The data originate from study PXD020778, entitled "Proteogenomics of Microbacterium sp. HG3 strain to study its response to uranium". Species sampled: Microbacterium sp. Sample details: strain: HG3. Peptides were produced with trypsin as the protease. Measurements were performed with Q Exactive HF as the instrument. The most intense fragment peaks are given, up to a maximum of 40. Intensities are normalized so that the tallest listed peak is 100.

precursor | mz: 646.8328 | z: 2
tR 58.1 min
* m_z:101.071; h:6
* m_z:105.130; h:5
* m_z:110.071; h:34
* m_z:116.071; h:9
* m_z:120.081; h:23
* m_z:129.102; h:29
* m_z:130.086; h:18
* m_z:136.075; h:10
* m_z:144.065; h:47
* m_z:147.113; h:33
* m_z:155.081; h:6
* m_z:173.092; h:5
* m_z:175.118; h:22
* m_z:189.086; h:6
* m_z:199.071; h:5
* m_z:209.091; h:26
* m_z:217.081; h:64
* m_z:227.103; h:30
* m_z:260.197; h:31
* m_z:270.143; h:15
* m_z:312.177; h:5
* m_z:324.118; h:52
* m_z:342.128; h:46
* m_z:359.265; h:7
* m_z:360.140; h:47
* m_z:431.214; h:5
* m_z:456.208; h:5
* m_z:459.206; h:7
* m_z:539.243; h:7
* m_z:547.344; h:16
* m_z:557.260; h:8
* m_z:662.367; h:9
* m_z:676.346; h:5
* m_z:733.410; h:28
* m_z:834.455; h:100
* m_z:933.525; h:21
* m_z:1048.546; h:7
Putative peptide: [Acetyl]-TTDVTADTSVIK
ID confidence: confident, 99%
Formula: C54H93N13O23
Calculated mass: 1291.6507 Da
Bonds covered: 10 of 11
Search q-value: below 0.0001
Peak assignments: 147.113 y1; 260.197 y2; 359.265 y3; 547.344 y5; 662.367 y6; 733.410 y7; 834.455 y8; 933.525 y9; 1048.546 y10; 144.065 b1; 360.140 b3; 459.206 b4; 129.102 y1-H2O; 130.086 y1-NH3; 227.103 b2-H2O; 342.128 b3-H2O; 116.071 a1; 431.214 a4; 155.081 internal TA-H2O; 173.092 internal TA; 189.086 internal TS; 199.071 internal TD-H2O; 217.081 internal TD